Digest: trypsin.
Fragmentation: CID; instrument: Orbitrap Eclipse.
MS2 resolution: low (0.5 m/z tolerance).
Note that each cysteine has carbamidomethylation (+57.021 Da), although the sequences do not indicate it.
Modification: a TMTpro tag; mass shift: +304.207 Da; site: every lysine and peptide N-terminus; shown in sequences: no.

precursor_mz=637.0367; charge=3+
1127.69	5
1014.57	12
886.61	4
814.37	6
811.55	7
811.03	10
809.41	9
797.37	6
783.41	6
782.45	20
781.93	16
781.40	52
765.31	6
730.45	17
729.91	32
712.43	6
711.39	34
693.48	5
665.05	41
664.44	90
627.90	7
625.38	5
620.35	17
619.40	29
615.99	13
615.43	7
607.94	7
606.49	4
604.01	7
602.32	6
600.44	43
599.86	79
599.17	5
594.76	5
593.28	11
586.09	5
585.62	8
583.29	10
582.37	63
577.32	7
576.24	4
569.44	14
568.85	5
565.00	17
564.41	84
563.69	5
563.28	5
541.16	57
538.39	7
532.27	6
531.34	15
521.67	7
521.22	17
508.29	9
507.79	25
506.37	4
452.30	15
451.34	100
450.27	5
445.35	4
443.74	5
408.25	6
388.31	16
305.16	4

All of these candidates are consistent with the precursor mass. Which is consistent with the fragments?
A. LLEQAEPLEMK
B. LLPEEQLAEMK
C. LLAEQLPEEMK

B - LLPEEQLAEMK.

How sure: very high, 99%
Interpreted peaks:
* 451.34 = y1
* 582.37 = y2
* 711.39 = y3
* 782.45 = y4
* 531.34 = b2
* 886.61 = b5
* 443.74 = b5 2+
* 1014.57 = b6
* 507.79 = b6 2+
* 1127.69 = b7
* 564.41 = b7 2+
* 599.86 = b8 2+
* 664.44 = b9 2+
* 729.91 = b10 2+
* 693.48 = y3-H2O
* 600.44 = a3
* 452.30 = y1 iso1
* 532.27 = b2 iso1
* 583.29 = y2 iso1
* 712.43 = y3 iso1
* 783.41 = y4 iso1